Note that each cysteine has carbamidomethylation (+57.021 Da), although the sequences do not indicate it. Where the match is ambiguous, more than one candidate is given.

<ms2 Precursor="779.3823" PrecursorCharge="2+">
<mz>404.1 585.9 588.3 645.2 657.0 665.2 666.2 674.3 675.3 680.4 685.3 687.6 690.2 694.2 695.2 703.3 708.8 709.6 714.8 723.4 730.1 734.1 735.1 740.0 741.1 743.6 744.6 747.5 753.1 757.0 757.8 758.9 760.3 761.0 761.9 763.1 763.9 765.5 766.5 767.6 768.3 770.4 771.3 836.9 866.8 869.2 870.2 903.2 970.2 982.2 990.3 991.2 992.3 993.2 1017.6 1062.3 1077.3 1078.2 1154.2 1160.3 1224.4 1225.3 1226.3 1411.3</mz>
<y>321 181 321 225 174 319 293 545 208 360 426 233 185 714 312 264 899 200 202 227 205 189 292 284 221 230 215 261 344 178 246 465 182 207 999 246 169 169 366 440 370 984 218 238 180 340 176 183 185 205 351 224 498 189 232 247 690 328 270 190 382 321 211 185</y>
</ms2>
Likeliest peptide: VAYFSSEADLAAWK
Confidence: 0.99
Modifications: none | Molecular formula: C73H104N16O22 | Bonds covered: 9 of 13 | Source protein: Stress-response A/B barrel domain-containing protein (KP509_23G031000, A0A8T2RYY8) | Precursor neutral mass: 1556.750 Da | Peptide ends: one end was not made by the enzyme
Peak annotations: 404.1 y3; 588.3 y5; 703.3 y6; 903.2 y8; 990.3 y9; 1077.3 y10; 1224.4 y11; 694.2 y12^2; 970.2 b9; 1154.2 b11; 1411.3 b13; 770.4 p-18^2; 991.2 y9 iso1; 1078.2 y10 iso1; 1225.3 y11 iso1

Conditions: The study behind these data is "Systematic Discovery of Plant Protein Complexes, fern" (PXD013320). Organism(s): Ceratopteris richardii. Conditions of this sample: run type: fraction series; material: frond extract; extract: native extract, size exclusion chromatography. The protease used was trypsin. The experiment used Orbitrap Fusion as its mass spectrometer. The fragment scans are low resolution (about ±0.5 m/z).